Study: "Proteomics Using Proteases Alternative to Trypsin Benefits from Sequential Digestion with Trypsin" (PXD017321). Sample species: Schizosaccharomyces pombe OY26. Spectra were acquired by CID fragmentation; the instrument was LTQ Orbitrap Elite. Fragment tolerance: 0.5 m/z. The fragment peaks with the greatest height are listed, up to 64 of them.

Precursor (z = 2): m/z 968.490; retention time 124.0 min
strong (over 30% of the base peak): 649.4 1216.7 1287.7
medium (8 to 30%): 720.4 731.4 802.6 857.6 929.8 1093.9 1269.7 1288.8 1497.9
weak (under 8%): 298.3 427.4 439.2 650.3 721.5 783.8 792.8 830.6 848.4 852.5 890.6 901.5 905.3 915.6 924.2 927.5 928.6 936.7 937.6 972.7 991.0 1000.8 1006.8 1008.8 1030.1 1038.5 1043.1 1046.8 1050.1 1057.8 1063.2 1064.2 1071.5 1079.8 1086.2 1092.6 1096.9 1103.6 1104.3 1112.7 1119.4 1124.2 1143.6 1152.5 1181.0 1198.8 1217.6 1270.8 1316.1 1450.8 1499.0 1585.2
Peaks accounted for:
mz,ion
1287.7,b13
649.4,y5
1216.7,b12
720.4,y6
1288.8,b13 M+1
1497.9,b15
1269.7,b13-H2O
802.6,a8
857.6,b17-H2O^2
650.3,y5 M+1
1270.8,b13-H2O M+1
1217.6,b12 M+1
830.6,b8
1450.8,y13
1198.8,b12-H2O
890.6,y8
721.5,y6 M+1
927.5,b9-H2O
298.3,b3-H2O
439.2,y3
1499.0,b15 M+1
1103.6,b11
Putative IDs:
  DTVGIKESDTGLAPISFW (0.99)
Elemental formula: C88H134N20O29
Monoisotopic mass: 1934.9626 Da
Cleavages seen: 7 of 17
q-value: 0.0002
From protein: 26S proteasome regulatory subunit 7 homolog (rpt1, O42931)
Position in protein: 63-80
Species: Schizosaccharomyces pombe
Order taken from the database: D1-I5, K6-S8, D9-T10, P14-I15, S16-W18